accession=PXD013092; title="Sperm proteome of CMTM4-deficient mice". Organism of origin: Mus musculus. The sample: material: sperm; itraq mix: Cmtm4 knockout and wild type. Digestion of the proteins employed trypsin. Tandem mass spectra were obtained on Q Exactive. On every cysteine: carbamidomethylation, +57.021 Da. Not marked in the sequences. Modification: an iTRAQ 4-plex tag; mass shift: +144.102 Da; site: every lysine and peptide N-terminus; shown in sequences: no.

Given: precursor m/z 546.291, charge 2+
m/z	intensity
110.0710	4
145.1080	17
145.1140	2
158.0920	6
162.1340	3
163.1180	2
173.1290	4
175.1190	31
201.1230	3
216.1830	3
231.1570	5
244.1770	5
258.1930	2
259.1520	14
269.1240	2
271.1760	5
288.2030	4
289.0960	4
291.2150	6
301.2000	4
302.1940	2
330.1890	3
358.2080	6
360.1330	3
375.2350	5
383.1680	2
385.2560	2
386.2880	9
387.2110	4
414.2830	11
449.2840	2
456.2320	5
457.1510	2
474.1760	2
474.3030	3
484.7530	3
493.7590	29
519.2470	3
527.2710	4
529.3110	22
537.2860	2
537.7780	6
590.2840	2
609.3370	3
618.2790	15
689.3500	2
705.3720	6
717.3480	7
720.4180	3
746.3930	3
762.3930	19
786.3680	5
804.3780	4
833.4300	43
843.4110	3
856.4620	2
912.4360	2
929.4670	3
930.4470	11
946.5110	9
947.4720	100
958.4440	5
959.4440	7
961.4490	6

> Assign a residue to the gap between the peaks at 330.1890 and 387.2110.
For a gap of 57.0220, the match is glycine (G), with residue mass 57.0215.

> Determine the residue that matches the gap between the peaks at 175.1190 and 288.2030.
With a residue mass of 113.0841, leucine or isoleucine (L/I) matches the gap of 113.0840.

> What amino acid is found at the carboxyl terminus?
Arginine, i.e. R.

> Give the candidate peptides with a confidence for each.
1. NAGCAVSLR [99%]

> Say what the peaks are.
y1+ (175.12), y2+ (288.20), y3+ (375.24), y4+ (474.30), y6+ (705.37), y7+ (762.39), y8+ (833.43), b1+ (259.15), b2+ (330.19), b3+ (387.21), b5+ (618.28), b6+ (717.35), b7+ (804.38), y1-NH3+ (158.09), y2-NH3+ (271.18), y3-NH3+ (358.21), b7-H2O+ (786.37), a1+ (231.16), a2+ (302.19), a5+ (590.28), a6+ (689.35), precursor-H2O++ (537.29), precursor-NH3++ (537.78), internal-AGC (289.10), internal-AGCA (360.13), whole tag (145.11)

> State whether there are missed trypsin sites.
It has none.

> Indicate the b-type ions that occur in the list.
b1, b2, b3, b5, b6 and b7.